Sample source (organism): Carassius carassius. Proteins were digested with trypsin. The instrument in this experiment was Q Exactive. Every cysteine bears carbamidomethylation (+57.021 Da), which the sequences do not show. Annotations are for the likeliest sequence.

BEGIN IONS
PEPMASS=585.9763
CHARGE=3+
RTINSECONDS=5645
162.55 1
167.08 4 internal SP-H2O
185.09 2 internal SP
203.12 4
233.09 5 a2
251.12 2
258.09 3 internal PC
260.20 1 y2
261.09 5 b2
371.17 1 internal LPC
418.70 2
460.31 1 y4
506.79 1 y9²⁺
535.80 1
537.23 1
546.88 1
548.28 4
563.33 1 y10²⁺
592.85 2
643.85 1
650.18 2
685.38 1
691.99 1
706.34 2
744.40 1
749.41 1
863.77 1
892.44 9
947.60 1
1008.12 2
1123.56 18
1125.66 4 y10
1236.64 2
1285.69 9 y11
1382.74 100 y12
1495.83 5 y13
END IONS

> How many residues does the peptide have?
Length: 15 residues.

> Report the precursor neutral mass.
The neutral mass is 1754.907 Da, from (m/z − 1.00728) × 3.

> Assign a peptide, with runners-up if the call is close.
EMLPCLSPRPDSLIK (very strong)

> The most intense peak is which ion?
m/z 1382.74 is due to y12, that is, the last 12 residues (PCLSPRPDSLIK), charge 1+.